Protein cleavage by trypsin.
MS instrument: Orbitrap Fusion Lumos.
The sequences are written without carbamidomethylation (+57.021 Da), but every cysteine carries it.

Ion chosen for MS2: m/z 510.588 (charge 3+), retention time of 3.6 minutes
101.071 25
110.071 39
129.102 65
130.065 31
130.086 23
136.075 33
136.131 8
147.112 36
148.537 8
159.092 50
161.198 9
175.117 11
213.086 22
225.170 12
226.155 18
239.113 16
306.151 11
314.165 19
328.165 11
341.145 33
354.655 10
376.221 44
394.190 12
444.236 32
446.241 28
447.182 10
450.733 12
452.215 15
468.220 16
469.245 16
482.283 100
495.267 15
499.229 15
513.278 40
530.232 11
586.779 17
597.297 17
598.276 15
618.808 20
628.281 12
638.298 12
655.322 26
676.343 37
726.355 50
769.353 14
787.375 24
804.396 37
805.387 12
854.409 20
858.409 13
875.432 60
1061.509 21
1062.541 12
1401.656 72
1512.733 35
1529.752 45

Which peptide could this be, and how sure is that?
KPDQWAQYHTQK (confidence 99%)

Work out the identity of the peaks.
ion	m/z
y1	147.11
y3	376.22
y4	513.28
y5	676.34
y6	804.40
y7	875.43
y8	1061.51
y11	1401.66
b2	226.16
b4	469.25
b5	655.32
b5^2	328.17
b6	726.36
b7	854.41
y1-H2O	129.10
y1-NH3	130.09
y4-H2O	495.27
y6-NH3	787.38
y6-NH3^2	394.19
y7-NH3	858.41
y9-NH3^2	586.78
b4-NH3	452.22
b5-NH3	638.30
precursor	1529.75
internal PD	213.09
internal HT	239.11
internal PDQ	341.15
internal QYHT	530.23
Imm-Q	101.07
Imm-H	110.07
Imm-Y	136.08
Imm-W	159.09

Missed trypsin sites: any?
None.